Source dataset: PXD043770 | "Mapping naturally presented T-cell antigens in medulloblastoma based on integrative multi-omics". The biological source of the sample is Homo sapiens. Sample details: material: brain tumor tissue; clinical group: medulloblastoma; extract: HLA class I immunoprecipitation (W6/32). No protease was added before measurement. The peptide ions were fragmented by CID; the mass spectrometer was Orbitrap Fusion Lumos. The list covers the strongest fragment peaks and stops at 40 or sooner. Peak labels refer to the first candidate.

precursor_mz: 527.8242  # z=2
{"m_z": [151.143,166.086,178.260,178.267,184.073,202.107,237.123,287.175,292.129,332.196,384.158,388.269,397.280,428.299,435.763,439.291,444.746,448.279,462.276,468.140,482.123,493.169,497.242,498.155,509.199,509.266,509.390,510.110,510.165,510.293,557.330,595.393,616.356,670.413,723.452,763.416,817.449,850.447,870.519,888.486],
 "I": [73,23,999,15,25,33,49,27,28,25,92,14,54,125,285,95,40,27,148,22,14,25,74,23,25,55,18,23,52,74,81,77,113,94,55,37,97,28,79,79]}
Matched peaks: 332.196 (b3), 435.763 (y7^2), 439.291 (y4), 462.276 (b8^2), 595.393 (y5), 616.356 (b5), 723.452 (y6), 870.519 (y7)
Candidates, best first:
  ALFQRPPLI	99%
Modified residues: none
Molecular formula: C51H83N13O11
Calculated mass: 1053.6335 Da
Error: +0.3 ppm
Share of listed intensity explained: 26%
Bond coverage: 5 of 8
Protein's organism: Homo sapiens
Order not fixed by the main ion series: A1-L2, P6-L8
Further peaks fit a co-eluting peptide: KITDVIM(+15.99)AF [z=2] - 166.086 (y1), 237.123 (y2), 384.158 (y3), 497.242 (y4), 557.330 (b5), 670.413 (b6), 817.449 (b7), 888.486 (b8)